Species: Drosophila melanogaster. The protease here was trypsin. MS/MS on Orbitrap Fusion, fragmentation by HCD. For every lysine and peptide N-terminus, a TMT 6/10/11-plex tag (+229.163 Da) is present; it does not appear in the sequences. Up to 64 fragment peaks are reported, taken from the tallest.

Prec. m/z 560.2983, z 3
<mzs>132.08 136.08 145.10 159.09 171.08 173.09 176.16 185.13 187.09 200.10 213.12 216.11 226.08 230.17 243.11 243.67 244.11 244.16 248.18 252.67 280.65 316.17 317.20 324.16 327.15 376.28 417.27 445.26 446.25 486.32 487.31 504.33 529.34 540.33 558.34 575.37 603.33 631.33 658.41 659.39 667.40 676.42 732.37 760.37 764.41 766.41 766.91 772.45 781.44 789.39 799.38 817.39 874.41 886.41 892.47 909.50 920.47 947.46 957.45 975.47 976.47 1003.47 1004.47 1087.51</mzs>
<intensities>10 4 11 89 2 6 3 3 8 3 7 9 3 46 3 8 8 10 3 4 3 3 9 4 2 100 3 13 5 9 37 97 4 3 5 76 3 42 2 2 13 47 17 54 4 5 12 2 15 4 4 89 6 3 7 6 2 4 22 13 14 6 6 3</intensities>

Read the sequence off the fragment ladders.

Taking the precursor at m/z 560.2983 with its charge of 3+, we get a neutral mass of 1677.873 Da.

From the C-terminus, the y series, with water plus one proton (19.018) as its origin:
y1 376.28: +357.26 = K(+229.16)
y2 504.33: +128.05 = Q
y3 575.37: +71.04 = A
y4 676.42: +101.05 = T
Step from the final y ion to the whole peptide (MH+): 1002.46 = a gap that this step does not resolve

Stepping through the b ions from the N-terminus, beginning from a proton (1.007):
b1 317.20: +316.19 = S with the terminal +229.16
b2 445.26: +128.06 = Q
b ion 631.33: +186.07 = possibly W, or A + D, or E + G
b ion 760.37: +129.04 = E
b ion 817.39: +57.02 = G
b ion 1003.47: +186.08 = W

These steps get as far as SQ{186.07}EGWTAQK, leaving the gaps open.

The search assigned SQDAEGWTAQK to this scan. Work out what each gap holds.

186.07 = DA (calculated 186.064)
Its calculated mass is 1677.873 Da, and the precursor gives 1677.873.

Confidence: high, 99%
Matched peaks: 376.28: y1 +K; 504.33: y2 +Q; 252.67: y2++; 575.37: y3 +A; 676.42: y4 +T; 317.20: b1 +S; 445.26: b2 +Q; 631.33: b4 +DA; 760.37: b5 +E; 817.39: b6 +G; 1003.47: b7 +W; 486.32: y2-H2O; 487.31: y2-NH3; 244.16: y2-NH3++; 558.34: y3-NH3; 658.41: y4-H2O; 659.39: y4-NH3; 799.38: b6-H2O; 417.27: a2; 603.33: a4; 732.37: a5; 789.39: a6; 975.47: a7; 145.10: internal TA-CO; 173.09: internal TA; 200.10: internal AQ; 216.11: internal GW-CO; 244.11: internal GW; 159.09: imm(W); 230.17: whole tag; 976.47: a7 M+1; 1004.47: b7 M+1